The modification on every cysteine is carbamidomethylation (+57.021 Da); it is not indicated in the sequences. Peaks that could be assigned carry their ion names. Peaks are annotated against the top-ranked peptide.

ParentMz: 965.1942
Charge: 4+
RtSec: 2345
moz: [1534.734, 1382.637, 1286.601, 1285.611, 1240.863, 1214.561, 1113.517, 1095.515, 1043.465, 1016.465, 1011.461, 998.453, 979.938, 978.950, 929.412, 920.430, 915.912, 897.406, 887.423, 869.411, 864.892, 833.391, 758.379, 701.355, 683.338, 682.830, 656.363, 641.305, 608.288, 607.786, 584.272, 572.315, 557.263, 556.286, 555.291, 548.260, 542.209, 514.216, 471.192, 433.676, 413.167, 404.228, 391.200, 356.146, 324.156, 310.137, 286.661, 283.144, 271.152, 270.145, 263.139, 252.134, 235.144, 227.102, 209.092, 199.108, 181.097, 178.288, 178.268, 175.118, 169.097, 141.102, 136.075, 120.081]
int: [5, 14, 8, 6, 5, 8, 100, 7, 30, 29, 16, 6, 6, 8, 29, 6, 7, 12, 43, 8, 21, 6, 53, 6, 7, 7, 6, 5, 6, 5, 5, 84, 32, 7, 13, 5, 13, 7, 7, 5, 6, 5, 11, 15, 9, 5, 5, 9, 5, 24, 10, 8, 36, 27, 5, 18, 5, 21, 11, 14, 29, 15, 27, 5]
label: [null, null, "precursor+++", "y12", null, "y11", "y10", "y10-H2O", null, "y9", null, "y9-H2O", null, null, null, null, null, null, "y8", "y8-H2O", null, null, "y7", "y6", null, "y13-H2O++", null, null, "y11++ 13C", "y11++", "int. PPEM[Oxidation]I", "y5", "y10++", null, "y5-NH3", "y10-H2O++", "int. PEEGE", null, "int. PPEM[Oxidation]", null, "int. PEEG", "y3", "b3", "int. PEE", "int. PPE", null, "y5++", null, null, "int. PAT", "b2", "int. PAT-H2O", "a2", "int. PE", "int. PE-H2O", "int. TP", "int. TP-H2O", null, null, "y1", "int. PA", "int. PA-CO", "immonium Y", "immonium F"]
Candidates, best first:
1. YVQPPEM[Oxidation]IGPMRPEQFSDEVEPATPEEGEPATQR | low, 45%
2. YVQPPEMIGPM[Oxidation]RPEQFSDEVEPATPEEGEPATQR | low, 45%
These differ only in where the modification sits.
Precursor neutral mass: 3856.748 Da

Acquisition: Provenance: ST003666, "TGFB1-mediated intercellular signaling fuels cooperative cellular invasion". Taxon: Homo sapiens. Sample details: material: conditioned medium; strain: follower subpopulation. The proteins were cleaved with trypsin. Acquisition: HCD on Thermo Orbitrap Fusion Lumos Tribrid.